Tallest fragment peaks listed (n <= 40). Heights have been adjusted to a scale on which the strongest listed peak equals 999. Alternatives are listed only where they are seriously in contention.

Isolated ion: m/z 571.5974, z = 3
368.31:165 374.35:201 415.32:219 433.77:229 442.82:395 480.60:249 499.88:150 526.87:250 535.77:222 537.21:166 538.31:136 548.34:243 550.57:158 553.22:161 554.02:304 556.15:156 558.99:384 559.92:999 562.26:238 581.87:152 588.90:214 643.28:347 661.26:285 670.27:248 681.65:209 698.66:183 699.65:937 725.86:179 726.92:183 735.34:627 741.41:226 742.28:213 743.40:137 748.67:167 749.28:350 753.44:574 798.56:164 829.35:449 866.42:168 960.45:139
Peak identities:
- 374.35: y(3)
- 415.32: b(6)++
- 442.82: y(7)++
- 480.60: b(7)++
- 535.77: y(8)++
- 537.21: y(4)
- 588.90: b(9)++
- 643.28: b(5)
- 670.27: b(10)++
- 726.92: b(11)++
- 753.44: y(6)
- 829.35: b(6)
- 960.45: b(7)
Candidate peptides: {"VNNWEWMDTYLNK": 0.90}
Chemical formula: C78H109N19O23S
Calculated monoisotopic mass: 1711.7664 Da
Error: +2.3 ppm
Bonds covered: 6 of 12
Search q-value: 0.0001
Stretches of unproven order: V1-E5, D8-T9, N12-K13

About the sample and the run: The study covers Bathymodiolus thermophilus and Bathymodiolus azoricus. Sample conditions: material: gill tissue. Cleavage enzyme: trypsin. Fragment masses are of low resolution, good to about 0.5 m/z.